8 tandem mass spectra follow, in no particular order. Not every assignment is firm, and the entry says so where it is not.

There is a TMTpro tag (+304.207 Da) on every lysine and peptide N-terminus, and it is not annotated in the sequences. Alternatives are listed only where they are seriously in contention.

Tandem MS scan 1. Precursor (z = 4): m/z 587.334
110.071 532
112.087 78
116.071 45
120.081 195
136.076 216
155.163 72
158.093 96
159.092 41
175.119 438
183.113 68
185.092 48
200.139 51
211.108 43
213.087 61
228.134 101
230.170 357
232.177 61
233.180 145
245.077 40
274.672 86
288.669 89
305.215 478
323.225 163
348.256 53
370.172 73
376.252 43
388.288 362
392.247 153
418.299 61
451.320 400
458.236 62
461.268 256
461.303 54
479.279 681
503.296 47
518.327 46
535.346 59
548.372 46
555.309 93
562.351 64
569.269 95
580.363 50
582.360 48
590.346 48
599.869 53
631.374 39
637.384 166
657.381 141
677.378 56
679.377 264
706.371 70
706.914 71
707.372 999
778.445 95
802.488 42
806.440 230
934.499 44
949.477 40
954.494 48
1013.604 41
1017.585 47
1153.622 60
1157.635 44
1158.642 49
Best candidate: SSPMVQVDEKGEK [99%]
Explained intensity: 48% | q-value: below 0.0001
Ion assignments: y1 = 451.320 | y2 = 580.363 | y3 = 637.384 | y4^2 = 535.346 | y5^2 = 599.869 | y6^2 = 657.381 | y7^2 = 706.914 | b1 = 392.247 | b2 = 479.279 | b4 = 707.372 | b5 = 806.440 | b6 = 934.499 | y2-H2O = 562.351 | b2-H2O = 461.268 | a4 = 679.377 | a5 = 778.445 | DEK internal = 677.378 | intact tag = 305.215

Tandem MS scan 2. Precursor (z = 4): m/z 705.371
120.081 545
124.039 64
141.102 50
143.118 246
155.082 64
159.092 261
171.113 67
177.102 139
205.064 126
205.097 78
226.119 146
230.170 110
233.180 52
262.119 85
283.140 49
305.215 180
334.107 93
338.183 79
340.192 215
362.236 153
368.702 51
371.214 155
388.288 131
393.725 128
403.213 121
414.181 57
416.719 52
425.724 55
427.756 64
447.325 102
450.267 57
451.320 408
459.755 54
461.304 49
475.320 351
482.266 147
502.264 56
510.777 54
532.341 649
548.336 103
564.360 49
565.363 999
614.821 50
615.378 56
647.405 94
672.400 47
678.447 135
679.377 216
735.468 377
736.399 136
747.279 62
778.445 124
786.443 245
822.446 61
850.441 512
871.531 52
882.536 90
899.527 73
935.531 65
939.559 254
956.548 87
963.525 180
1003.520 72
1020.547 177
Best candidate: GIGM(+15.99)GNIGPAGMGM(+15.99)EGIGFGINK [50%]; or GIGM(+15.99)GNIGPAGM(+15.99)GMEGIGFGINK [50%]
Too few site-determining ions to place the modification firmly.
Ion assignments under the best match: y1 = 451.320 | y2 = 565.363 | y3 = 678.447 | y4 = 735.468 | y5 = 882.536 | y6 = 939.559 | b1 = 362.236 | b2 = 475.320 | b3 = 532.341 | b4 = 679.377 | b5 = 736.399 | b6 = 850.441 | b7 = 963.525 | b8 = 1020.547 | y2-NH3 = 548.336 | b4-CH4SO = 615.378 | b5-CH4SO = 672.400 | b6-CH4SO = 786.443 | b7-CH4SO = 899.527 | b8-CH4SO = 956.548 | b8-NH3 = 1003.520 | a2 = 447.325 | a6 = 822.446 | a7 = 935.531 | IG-CO internal = 143.118 | GP internal = 155.082 | IG internal = 171.113 | GF-CO internal = 177.102 | GM(+15.99) internal = 205.064 | GF internal = 205.097 | GPA internal = 226.119 | GFG internal = 262.119 | GPAG internal = 283.140 | GM(+15.99)E internal = 334.107 | PAGMG internal = 414.181 | imm F = 120.081 | intact tag = 305.215

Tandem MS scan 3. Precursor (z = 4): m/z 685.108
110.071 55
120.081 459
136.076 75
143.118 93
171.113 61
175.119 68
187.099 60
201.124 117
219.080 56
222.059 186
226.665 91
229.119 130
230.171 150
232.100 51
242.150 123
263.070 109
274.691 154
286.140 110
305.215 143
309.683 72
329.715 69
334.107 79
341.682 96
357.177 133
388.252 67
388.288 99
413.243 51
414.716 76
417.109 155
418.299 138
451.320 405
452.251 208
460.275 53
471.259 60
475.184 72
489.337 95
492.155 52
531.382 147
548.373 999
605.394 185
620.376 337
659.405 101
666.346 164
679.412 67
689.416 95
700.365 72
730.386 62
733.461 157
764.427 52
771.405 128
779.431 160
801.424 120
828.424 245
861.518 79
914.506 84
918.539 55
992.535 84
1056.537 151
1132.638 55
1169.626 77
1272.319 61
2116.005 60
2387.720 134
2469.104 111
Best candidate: M(+15.99)FTAGIDLMDM(+15.99)ASDILQPK [45%]; or M(+15.99)FTAGIDLM(+15.99)DMASDILQPK [45%]
Too few site-determining ions to place the modification firmly.
Ion assignments under the best match: y1 = 451.320 | y2 = 548.373 | y2^2 = 274.691 | b1 = 452.251 | b3 = 700.365 | b4 = 771.405 | b5 = 828.424 | b7 = 1056.537 | b8 = 1169.626 | y3-NH3 = 659.405 | b5-CH4SO = 764.427 | b7-CH4SO = 992.535 | AGI internal = 242.150 | GID internal = 286.140 | DM(+15.99)A internal = 334.107 | AGID internal = 357.177 | DLMD internal = 475.184 | imm F = 120.081 | intact tag = 305.215

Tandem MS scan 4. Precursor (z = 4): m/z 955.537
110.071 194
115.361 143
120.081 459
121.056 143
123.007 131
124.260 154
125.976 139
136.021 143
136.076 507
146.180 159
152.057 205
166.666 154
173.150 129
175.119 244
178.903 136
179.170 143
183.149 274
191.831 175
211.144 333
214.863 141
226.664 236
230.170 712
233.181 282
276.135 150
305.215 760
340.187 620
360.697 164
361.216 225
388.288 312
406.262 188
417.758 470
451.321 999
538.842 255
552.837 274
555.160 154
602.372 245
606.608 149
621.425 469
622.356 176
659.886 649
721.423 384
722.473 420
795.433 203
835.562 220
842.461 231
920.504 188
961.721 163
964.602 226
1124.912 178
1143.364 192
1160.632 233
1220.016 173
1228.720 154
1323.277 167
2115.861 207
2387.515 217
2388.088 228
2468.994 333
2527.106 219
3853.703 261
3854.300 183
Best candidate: KFGYVDFESAEDLEKALELTGLK [90%]
Explained intensity: 32% | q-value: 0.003
Ion assignments: y1 = 451.321 | y3 = 621.425 | y4 = 722.473 | y5 = 835.562 | y6 = 964.602 | b4^2 = 552.837 | b5^2 = 602.372 | b6^2 = 659.886 | imm F = 120.081 | imm Y = 136.076 | intact tag = 305.215

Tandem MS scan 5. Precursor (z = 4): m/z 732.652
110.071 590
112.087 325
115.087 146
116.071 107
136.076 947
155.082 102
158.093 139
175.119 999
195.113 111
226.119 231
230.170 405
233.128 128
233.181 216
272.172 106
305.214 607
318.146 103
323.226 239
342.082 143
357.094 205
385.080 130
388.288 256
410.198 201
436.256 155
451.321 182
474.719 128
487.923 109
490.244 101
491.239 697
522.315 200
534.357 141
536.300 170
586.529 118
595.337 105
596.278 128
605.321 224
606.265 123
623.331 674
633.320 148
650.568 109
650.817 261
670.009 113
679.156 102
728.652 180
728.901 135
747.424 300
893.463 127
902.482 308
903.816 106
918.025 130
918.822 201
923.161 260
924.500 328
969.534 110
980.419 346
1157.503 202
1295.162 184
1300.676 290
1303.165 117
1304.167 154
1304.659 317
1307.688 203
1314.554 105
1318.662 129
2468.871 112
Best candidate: MKQEPVKPEEGRDMANR [90%]
Explained intensity: 25% | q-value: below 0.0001
Ion assignments: y1 = 175.119 | y4 = 491.239 | y5 = 606.265 | y7^2 = 410.198 | y8^2 = 474.719 | b1 = 436.256 | y1-NH3 = 158.093 | y10-NH3 = 1157.503 | y13-NH3^2 = 893.463 | imm R-NH3 = 112.087 | intact tag = 305.214

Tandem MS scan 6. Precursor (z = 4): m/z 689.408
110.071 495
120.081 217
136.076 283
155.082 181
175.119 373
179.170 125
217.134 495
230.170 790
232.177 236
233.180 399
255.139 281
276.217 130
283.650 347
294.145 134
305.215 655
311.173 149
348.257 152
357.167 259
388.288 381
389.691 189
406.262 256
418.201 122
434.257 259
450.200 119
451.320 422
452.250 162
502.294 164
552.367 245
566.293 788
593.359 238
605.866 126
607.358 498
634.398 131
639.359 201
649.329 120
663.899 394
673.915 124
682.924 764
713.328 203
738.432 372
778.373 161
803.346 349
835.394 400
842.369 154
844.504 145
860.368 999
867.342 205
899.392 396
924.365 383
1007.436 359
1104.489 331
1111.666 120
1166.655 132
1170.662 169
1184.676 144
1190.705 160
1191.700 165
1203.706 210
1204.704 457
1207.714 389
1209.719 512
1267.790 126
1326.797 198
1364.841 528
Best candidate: EM(+15.99)KTYIPPKGETK [99%]
Explained intensity: 24% | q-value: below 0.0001
Ion assignments: y1 = 451.320 | y2 = 552.367 | y4 = 738.432 | y6 = 1267.790 | y6^2 = 634.398 | y7 = 1364.841 | y7^2 = 682.924 | b1 = 434.257 | b5^2 = 639.359 | y7-H2O^2 = 673.915 | b6-CH4SO = 1326.797 | a1 = 406.262 | imm Y = 136.076 | intact tag = 305.215

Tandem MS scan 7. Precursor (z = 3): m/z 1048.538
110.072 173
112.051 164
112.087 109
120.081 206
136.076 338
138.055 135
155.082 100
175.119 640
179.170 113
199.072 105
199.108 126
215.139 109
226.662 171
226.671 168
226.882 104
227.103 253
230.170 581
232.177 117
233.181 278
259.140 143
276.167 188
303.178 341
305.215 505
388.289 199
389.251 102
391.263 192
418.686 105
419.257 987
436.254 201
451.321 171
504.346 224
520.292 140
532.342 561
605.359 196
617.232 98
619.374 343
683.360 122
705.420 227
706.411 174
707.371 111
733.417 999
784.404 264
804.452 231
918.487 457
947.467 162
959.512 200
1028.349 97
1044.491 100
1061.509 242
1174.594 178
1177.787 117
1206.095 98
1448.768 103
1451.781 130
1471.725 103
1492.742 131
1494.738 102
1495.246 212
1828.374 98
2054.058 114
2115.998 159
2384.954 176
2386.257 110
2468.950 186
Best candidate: NLSNPEMTSGSDKINYTYMLTR [99%]
Explained intensity: 54% | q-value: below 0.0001
Ion assignments: y1 = 175.119 | y2 = 276.167 | y3 = 389.251 | y4 = 520.292 | y5 = 683.360 | y6 = 784.404 | y7 = 947.467 | y8 = 1061.509 | y9 = 1174.594 | y15 = 2054.058 | y18^2 = 1206.095 | b1 = 419.257 | b2 = 532.342 | b3 = 619.374 | b4 = 733.417 | b6 = 959.512 | y2-NH3 = 259.140 | y8-NH3 = 1044.491 | a1 = 391.263 | a2 = 504.346 | a4 = 705.420 | PE-CO internal = 199.108 | LT internal = 215.139 | PE internal = 227.103 | imm R-NH3 = 112.087 | imm Y = 136.076 | intact tag = 305.215

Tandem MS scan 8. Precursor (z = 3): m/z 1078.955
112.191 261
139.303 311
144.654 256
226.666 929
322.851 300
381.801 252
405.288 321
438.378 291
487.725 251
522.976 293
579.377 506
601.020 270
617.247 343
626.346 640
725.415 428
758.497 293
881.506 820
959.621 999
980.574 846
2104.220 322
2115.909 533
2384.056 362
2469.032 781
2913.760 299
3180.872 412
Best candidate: SYAVVGVPPDIMGIGPAYAIPVALQK [60%]
Ion assignments: y2 = 579.377 | y6 = 959.621 | b3 = 626.346 | b4 = 725.415 | b6 = 881.506 | b7 = 980.574

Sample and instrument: Organism(s): Homo sapiens. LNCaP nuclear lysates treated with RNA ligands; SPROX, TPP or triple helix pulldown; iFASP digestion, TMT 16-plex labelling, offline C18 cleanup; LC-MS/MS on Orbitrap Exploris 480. Experimental condition: strain: LNCaP; material: nuclear lysate. Proteins were proteolysed with trypsin. MS instrument: Orbitrap Exploris 480 | fragmentation: HCD.